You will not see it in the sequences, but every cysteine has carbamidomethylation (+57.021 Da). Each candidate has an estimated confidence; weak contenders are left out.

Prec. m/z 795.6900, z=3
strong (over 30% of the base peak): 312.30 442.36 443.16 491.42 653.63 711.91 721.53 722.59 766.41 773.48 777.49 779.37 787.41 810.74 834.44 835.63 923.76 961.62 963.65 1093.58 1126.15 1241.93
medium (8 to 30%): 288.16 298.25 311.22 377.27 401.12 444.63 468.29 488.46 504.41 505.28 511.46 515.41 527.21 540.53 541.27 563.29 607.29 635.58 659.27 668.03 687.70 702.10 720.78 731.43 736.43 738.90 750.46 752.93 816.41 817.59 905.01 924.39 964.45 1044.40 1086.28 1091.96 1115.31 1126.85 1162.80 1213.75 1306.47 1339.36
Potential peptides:
1. TTRT(+79.97)PEEGGYSYEISEKTTR, probability 80%
2. TT(+79.97)RTPEEGGYSYEISEKTTR, probability 10%
The site of the modification is ambiguous.
Organism: Mus musculus
Fragment assignments, taking the likeliest candidate:
y3+: 377.27
b4-H3PO4+: 442.36
y4-NH3+: 488.46
y10++: 607.29
b12++: 711.91
y6+: 721.53
y6+ M+1: 722.59
b6+: 766.41
y14++: 810.74
y7-NH3+: 817.59
y7+: 834.44
y16++: 923.76
y8+: 963.65
y18++: 1091.96
y19-H3PO4++: 1093.58
y9+: 1126.85
y10+: 1213.75

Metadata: Taxonomy: Mus musculus. Sample details: strain: Neuro2A; material: anti-FLAG immunoprecipitate from whole cell extract; extract: anti-FLAG affinity purification, SDS-PAGE. The proteins were cleaved with trypsin. Recorded on LTQ Orbitrap. Fragments were measured at unit resolution, so match them within 0.5 m/z.